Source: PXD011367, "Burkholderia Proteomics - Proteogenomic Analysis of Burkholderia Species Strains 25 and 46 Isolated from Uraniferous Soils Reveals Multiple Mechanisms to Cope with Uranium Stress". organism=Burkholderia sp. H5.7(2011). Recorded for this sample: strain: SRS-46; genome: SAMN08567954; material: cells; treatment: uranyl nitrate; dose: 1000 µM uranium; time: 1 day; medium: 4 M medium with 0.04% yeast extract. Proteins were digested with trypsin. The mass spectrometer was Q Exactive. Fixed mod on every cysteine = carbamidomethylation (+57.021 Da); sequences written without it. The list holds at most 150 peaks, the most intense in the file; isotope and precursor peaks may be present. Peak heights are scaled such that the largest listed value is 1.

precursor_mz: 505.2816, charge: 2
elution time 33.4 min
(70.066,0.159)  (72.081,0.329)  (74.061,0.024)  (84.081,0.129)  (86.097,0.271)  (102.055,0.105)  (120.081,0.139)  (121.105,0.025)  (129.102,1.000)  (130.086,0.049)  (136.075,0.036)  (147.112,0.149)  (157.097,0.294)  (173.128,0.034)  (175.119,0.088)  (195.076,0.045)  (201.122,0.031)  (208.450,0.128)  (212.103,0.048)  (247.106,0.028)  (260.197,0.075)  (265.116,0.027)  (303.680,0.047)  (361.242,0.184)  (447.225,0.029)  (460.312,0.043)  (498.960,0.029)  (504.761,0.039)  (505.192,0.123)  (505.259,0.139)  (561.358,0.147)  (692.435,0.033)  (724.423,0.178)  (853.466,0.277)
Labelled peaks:
129.102: a2
72.081: imm. V
157.097: b2
853.466: y7
86.097: imm. L/I
361.242: y3
724.423: y6
147.112: y1
561.358: y5
84.081: imm. K-NH3
102.055: imm. E
260.197: y2
130.086: y1-NH3
460.312: y4
136.075: imm. Y
173.128: internal TV-CO
201.122: internal TV
247.106: internal YT-H2O
265.116: internal YT
74.061: imm. T
Sequence: GVEYTVTLK (near certain, 99%)
PTMs: none; Molecular formula: C46H76N10O15; Calculated mass: 1008.5492 Da; Backbone bonds with an ion: 7 of 8; From protein: Phosphoribosylformylglycinamidine synthase (purL, A0ABD6PZG9)